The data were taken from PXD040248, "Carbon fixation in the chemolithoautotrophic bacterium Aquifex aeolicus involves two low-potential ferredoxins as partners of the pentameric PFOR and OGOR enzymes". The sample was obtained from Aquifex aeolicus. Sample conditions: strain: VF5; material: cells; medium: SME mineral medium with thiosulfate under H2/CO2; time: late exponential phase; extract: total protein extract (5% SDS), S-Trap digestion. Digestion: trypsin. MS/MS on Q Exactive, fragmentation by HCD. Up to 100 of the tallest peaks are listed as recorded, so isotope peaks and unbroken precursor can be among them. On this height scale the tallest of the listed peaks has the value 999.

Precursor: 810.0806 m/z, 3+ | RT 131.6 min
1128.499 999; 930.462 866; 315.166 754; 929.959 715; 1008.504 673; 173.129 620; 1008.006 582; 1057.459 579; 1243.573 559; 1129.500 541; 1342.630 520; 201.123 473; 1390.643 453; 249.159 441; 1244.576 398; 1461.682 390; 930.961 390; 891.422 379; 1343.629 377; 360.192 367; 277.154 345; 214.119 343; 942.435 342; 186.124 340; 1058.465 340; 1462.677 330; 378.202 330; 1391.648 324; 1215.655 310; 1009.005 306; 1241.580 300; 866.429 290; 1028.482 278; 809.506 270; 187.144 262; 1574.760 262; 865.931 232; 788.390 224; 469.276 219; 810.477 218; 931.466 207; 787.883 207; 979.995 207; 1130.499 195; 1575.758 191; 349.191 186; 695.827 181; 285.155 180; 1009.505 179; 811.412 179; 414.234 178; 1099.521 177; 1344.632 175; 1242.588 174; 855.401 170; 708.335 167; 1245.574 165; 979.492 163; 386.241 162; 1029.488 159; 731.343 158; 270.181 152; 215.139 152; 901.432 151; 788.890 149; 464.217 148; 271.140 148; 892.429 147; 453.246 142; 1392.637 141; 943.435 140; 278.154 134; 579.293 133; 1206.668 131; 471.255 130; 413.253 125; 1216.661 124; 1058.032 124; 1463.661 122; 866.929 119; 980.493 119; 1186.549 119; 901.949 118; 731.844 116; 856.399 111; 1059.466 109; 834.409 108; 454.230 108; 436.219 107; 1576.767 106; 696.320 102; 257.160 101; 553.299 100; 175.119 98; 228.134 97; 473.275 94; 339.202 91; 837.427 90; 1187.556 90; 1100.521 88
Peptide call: SLNVGVGAGVLAFGSAHGGALEDAMK
Reliability: 99%
Mods: none; Molecular formula: C105H170N30O34S; Precursor mass error: -0.7 ppm; Intensity explained: 60%; Bond coverage: 19 of 25; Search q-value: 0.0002; From protein: citrate synthase (unknown stereospecificity) (gltA, O66541); Location: 84-109; Order not shown by the fragments: S1-L2, G7-A8, G19-E22, M25-K26
Fragment ions: 278.15 y2+ +MK, 349.19 y3+ +A, 464.22 y4+ +D, 834.41 y8+, 891.42 y9+ +G, 1028.48 y10+ +H, 1099.52 y11+ +A, 1186.55 y12+ +S, 1243.57 y13+ +G, 1390.64 y14+ +F, 695.83 y14++, 1461.68 y15+ +A, 731.34 y15++, 1574.76 y16+ +L, 787.88 y16++, 837.43 y17++ +V, 865.93 y18++ +G, 929.96 y20++ +GA, 979.49 y21++ +V, 1008.01 y22++ +G, 201.12 b2+ +SL, 315.17 b3+ +N, 414.23 b4+ +V, 471.26 b5+ +G, 453.25 b5-H2O+, 454.23 b5-NH3+, 553.30 b6-NH3+, 173.13 a2+, 386.24 a4+, 186.12 int(NV-CO), 214.12 int(NV), 228.13 int(LN), 270.18 int(GVL), 271.14 int(NVG), 285.16 int(GVGA), 731.84 y15++ M+1, 788.39 y16++ M+1, 788.89 y16++ M+2, 866.43 y18++ M+1, 866.93 y18++ M+2, 892.43 y9+ M+1, 930.46 y20++ M+1, 930.96 y20++ M+2, 931.47 y20++ M+3, 980.00 y21++ M+1, 980.49 y21++ M+2, 1008.50 y22++ M+1, 1009.01 y22++ M+2, 1009.51 y22++ M+3, 1029.49 y10+ M+1, 1100.52 y11+ M+1, 1187.56 y12+ M+1, 1244.58 y13+ M+1, 1245.57 y13+ M+2, 1391.65 y14+ M+1, 1462.68 y15+ M+1, 1575.76 y16+ M+1, 1576.77 y16+ M+2